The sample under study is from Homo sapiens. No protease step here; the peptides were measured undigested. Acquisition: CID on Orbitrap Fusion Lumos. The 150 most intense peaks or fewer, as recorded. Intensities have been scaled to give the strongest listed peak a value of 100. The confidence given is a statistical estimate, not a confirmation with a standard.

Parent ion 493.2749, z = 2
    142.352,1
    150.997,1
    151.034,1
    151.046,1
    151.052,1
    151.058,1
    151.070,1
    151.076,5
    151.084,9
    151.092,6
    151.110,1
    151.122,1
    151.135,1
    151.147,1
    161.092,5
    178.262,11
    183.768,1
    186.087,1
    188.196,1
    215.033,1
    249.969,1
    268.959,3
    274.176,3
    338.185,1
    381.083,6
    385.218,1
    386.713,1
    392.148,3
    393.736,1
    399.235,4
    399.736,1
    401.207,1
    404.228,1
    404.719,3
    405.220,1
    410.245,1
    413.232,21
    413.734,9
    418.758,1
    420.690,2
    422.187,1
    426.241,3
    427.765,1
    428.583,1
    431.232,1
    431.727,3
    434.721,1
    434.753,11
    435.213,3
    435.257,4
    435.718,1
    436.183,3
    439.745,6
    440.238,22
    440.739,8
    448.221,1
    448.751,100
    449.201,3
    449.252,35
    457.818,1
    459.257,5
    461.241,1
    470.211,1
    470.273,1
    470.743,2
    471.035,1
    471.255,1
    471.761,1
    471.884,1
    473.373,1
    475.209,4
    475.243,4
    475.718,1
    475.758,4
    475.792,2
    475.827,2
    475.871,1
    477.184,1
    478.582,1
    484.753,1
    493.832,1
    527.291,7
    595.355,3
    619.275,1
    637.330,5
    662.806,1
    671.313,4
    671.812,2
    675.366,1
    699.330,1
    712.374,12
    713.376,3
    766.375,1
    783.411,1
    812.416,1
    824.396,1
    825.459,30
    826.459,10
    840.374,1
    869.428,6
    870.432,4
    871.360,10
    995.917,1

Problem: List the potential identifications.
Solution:
  RELQGQIAA	95%

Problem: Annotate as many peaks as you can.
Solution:
448.751,b8^2
449.252,b8^2 isotope
825.459,b7
440.238,b8-NH3^2
413.232,b7^2
712.374,b6
826.459,b7 isotope
413.734,b7^2 isotope
440.739,b8-NH3^2 isotope
527.291,b4
439.745,b8-H2O^2
161.092,y2
459.257,y5
399.235,b3
404.719,b7-NH3^2
713.376,b6 isotope
274.176,y3
812.416,y8-NH3
404.228,b7-H2O^2
405.220,b7-NH3^2 isotope
186.087,QG internal

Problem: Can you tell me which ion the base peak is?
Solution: What appears at m/z 448.751 is b8^2, namely the first 8 residues (RELQGQIA), charge 2+.

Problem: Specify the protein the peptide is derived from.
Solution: Ubiquitin thioesterase OTU1 (YOD1, Q5VVQ6), residues 70 to 78.

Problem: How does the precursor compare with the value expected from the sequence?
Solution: The calculated value is m/z 493.2749, and the resulting error is 0.0 ppm.

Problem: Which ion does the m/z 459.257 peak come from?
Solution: Assignment for m/z 459.257: y5, i.e. the last 5 residues (GQIAA), charge 1+.